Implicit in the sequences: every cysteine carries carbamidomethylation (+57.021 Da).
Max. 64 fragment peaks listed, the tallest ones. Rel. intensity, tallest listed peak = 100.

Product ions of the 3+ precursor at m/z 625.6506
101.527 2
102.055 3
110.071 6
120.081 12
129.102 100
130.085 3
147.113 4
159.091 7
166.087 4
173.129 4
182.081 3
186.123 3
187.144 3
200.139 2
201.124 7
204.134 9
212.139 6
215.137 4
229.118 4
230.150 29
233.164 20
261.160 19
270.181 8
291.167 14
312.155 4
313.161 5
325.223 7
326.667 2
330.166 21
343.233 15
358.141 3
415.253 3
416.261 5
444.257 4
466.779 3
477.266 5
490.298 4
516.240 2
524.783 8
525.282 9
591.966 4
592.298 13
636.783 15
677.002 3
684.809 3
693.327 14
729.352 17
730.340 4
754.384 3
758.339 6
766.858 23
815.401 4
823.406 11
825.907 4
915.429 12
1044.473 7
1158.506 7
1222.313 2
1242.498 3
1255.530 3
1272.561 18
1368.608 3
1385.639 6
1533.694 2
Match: TKIFINNEWHDSVSGK (99%)
Modified residues: none
Monoisotopic mass: 1873.9323 Da
Neutral mass: 1873.930 Da
Annotated peaks: 147.113 = y1, 204.134 = y2, 291.167 = y3, 477.266 = y5, 592.298 = y6, 729.352 = y7, 915.429 = y8, 1044.473 = y9, 1158.506 = y10, 1272.561 = y11, 636.783 = y11^2, 1385.639 = y12, 693.327 = y12^2, 766.858 = y13^2, 823.406 = y14^2, 591.966 = y15^3, 230.150 = b2, 343.233 = b3, 490.298 = b4, 129.102 = y1-H2O, 130.085 = y1-NH3, 186.123 = y2-H2O, 1255.530 = y11-NH3, 1368.608 = y12-NH3, 684.809 = y12-NH3^2, 758.339 = y13-NH3^2, 212.139 = b2-H2O, 325.223 = b3-H2O, 233.164 = internal-IF-CO, 261.160 = internal-IF, 102.055 = imm. E, 110.071 = imm. H, 120.081 = imm. F, 159.091 = imm. W

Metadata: Derived from Homo sapiens. How were the ions fragmented? By HCD.